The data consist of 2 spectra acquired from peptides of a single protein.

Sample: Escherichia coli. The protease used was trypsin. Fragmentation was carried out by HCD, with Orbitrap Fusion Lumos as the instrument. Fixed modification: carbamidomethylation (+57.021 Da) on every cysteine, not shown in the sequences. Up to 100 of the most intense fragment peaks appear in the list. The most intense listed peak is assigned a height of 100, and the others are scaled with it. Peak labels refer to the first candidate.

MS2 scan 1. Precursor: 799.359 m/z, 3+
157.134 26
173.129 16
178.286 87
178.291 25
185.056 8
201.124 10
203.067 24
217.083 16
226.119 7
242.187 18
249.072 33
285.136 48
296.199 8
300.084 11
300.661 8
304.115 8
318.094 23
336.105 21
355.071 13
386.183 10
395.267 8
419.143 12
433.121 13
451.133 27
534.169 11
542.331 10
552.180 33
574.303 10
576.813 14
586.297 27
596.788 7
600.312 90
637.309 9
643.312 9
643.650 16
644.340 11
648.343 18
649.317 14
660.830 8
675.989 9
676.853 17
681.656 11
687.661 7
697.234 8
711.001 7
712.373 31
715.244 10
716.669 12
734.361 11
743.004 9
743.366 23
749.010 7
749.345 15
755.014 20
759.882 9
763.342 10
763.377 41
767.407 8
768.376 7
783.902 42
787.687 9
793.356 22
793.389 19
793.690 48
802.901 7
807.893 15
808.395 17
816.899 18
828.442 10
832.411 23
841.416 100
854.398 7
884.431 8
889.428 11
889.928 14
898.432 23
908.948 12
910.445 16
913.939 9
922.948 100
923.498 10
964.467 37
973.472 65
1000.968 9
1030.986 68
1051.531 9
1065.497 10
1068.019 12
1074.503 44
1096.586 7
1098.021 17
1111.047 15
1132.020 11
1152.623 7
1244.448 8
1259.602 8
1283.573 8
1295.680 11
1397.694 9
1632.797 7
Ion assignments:
249.072 y2 +DD
336.105 y3 +S
451.133 y4 +D
552.180 y5 +T
715.244 y6 +Y
1244.448 y11
285.136 b2 +FH
386.183 b3 +T
586.297 b5 +LS
828.442 b8 +GGK
1152.623 b11 +PQV
576.813 b11 2+
1295.680 b12 +E(+14.02)
648.343 b12 2+
676.853 b13 2+ +G
712.373 b14 2+ +A
783.902 b15 2+ +E(+14.02)
841.416 b16 2+ +D
922.948 b17 2+ +Y
973.472 b18 2+ +T
1030.986 b19 2+ +D
1074.503 b20 2+ +S
1132.020 b21 2+ +D
318.094 y3-H2O
433.121 y4-H2O
534.169 y5-H2O
697.234 y6-H2O
832.411 b16-H2O 2+
913.939 b17-H2O 2+
964.467 b18-H2O 2+
1065.497 b20-H2O 2+
793.356 prec-H2O 3+
793.690 prec-NH3 3+
173.129 int LS-CO
185.056 int DS-H2O
201.124 int LS
203.067 int DS
217.083 int TD
226.119 int PQ
304.115 int TDS
419.143 int TDSD
Candidates:
- FHTLSGGKPQVE(+14.02)GAE(+14.02)DYTDSDD (prob. 85%)

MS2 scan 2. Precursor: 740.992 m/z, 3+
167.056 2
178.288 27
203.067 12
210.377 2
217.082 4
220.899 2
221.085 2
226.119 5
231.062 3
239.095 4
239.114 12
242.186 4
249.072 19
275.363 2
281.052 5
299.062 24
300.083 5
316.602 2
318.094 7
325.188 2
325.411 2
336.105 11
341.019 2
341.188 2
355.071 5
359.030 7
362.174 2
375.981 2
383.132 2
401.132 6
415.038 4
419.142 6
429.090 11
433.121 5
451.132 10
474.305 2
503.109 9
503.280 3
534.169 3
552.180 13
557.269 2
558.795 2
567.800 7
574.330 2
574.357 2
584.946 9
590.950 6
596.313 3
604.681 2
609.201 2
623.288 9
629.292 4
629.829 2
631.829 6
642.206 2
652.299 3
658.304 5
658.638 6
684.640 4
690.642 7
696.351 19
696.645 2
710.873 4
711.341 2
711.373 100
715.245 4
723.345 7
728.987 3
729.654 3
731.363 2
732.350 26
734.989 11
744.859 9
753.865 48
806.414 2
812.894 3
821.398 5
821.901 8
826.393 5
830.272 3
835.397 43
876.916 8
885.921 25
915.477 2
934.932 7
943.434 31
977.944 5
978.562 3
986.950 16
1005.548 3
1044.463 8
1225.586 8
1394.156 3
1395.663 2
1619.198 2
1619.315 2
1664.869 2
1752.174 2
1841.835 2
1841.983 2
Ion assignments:
249.072 y2 +DD
336.105 y3 +S
451.132 y4 +D
552.180 y5 +T
715.245 y6 +Y
830.272 y7 +D
239.114 b2 +HT
341.188 b7 2+
1005.548 b10 +PQV
503.280 b10 2+
567.800 b11 2+ +E
596.313 b12 2+ +G
631.829 b13 2+ +A
696.351 b14 2+ +E
753.865 b15 2+ +D
835.397 b16 2+ +Y
885.921 b17 2+ +T
943.434 b18 2+ +D
986.950 b19 2+ +S
1044.463 b20 2+ +D
231.062 y2-H2O
318.094 y3-H2O
433.121 y4-H2O
534.169 y5-H2O
558.795 b11-H2O 2+
744.859 b15-H2O 2+
826.393 b16-H2O 2+
876.916 b17-H2O 2+
977.944 b19-H2O 2+
734.989 prec-H2O 3+
203.067 int DS
217.082 int TD
226.119 int PQ
325.188 int PQV
419.142 int TDSD
Candidates:
- HTLSGGKPQVEGAEDYTDSDD (prob. 99%)

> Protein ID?
Macrodomain Ori protein (maoP, P0ADN4).

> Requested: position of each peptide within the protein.
FHTLSGGKPQVEGAEDYTDSDD (91-112), HTLSGGKPQVEGAEDYTDSDD (92-112).

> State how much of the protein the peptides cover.
The peptides include 22 of the 112 residues of the protein (20%).